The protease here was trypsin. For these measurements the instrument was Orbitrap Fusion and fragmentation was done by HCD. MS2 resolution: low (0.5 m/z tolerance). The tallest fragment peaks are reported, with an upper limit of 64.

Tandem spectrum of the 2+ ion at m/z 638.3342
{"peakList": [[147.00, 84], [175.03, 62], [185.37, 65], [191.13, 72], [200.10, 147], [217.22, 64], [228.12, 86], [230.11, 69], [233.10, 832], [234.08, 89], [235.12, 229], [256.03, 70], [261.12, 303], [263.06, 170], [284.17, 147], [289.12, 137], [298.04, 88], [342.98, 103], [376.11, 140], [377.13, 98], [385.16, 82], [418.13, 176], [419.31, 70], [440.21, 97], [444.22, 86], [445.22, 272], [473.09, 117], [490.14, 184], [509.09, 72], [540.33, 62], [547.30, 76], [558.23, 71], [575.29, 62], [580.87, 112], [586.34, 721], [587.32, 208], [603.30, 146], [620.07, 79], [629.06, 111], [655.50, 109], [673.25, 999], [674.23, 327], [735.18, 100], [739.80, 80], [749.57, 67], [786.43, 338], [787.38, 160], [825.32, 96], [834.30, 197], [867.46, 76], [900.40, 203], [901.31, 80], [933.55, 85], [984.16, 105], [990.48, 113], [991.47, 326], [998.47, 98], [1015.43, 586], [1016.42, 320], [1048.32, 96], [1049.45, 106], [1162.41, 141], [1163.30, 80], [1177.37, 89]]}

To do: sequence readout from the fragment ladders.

The neutral mass of the precursor (m/z 638.3342, 2+) is 1274.654 Da.

y ladder (C-terminus first), start = water + proton (19.018):
y1 147.00: +127.98 = K/Q
y3 289.12: +142.12 = a gap consistent with A + A
y4 418.13: +129.01 = E
y6 586.34: +168.21 = a gap (could be A + P, in either order)
y7 673.25: +86.91 = S
y8 786.43: +113.18 = L/I
y9 900.40: +113.97 = N
y10 1015.43: +115.03 = D
y11 1162.41: +146.98 = F
Delta (MH+ - last y): 113.25 = L/I

Series: b; read from: N-terminus; start: a proton (1.007):
b2 261.12: +260.11 = a gap (could be E + M, or F + L/I, or L/I + M(+15.99), or P + Y, in either order)
b3 376.11: +114.99 = D
b4 490.14: +114.03 = N
b5 603.30: +113.16 = L/I
b7 787.38: +184.08 = a gap (could be A + L/I, or P + S, in either order)

Across the two ladders, b 787.38 to the complement of y 586.34: 97.05 = P
Across the two ladders, b 787.38 to the complement of y 418.13: 71.16 = A

Sequence with mass gaps: LFDNLSPAE[142.12 Da](K/Q). Each L may be isoleucine.

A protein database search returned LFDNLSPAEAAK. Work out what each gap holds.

- AA: calculated 142.074, observed 142.12
The peptide's calculated mass is 1274.651 Da.

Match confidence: firm, 99%
Explained peaks:
* 147.00 = y1
* 289.12 = y3
* 418.13 = y4
* 586.34 = y6
* 673.25 = y7
* 786.43 = y8
* 900.40 = y9
* 1015.43 = y10
* 1162.41 = y11
* 261.12 = b2
* 376.11 = b3
* 490.14 = b4
* 603.30 = b5
* 787.38 = b7
* 200.10 = y2-H2O
* 473.09 = b4-NH3
* 233.10 = a2
* 575.29 = a5
* 587.32 = y6 13C
* 674.23 = y7 13C
* 901.31 = y9 13C
* 1016.42 = y10 13C
* 1163.30 = y11 13C